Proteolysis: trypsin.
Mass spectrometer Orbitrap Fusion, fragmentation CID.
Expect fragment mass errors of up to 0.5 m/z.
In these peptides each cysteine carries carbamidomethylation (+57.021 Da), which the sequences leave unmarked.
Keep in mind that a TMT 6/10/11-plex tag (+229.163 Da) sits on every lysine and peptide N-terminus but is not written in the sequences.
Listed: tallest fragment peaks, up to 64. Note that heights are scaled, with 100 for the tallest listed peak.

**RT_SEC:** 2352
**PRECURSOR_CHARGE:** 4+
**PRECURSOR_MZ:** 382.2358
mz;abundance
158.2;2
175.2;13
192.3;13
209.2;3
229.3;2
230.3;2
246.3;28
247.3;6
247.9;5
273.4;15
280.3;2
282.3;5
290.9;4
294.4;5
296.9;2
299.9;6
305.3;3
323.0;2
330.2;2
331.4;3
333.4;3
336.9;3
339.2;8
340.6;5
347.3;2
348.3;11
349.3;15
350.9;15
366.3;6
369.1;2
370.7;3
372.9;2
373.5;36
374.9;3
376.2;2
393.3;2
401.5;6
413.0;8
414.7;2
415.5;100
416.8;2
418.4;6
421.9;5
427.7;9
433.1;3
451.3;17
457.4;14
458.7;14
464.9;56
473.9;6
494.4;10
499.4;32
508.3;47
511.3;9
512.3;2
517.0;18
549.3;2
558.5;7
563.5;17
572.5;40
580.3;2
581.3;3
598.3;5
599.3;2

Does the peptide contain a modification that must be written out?
No, nothing to report.

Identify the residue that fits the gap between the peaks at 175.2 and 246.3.
The distance between the peaks is 71.1, which fits the residue mass of alanine (A), 71.0.

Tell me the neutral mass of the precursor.
Using (m/z − 1.00728) × 4, the mass is 1524.914 Da.

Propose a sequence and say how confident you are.
#1 KIEVSQHAR 0.99

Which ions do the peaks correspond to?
{"175.2": "y1", "192.3": "y3^2+", "246.3": "y2", "299.9": "y5^2+", "349.3": "y6^2+", "350.9": "b2^2+", "415.5": "b3^2+", "427.7": "b7^3+", "464.9": "b4^2+", "499.4": "b5-H2O^2+", "508.3": "b5^2+", "511.3": "y4", "512.3": "y4 13C", "563.5": "b6-H2O^2+", "572.5": "b6^2+", "598.3": "y5", "599.3": "y5 13C"}

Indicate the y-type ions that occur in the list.
y1, y2, y3, y4, y5 and y6.

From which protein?
Large subunit ribosomal protein L37A (PAPYR_6528, A0ABQ9YMS9), residues 33 to 41.

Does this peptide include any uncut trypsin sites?
Yes, 1; the enzyme did not cut after K1.

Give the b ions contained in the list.
b2, b3, b4, b5, b6 and b7.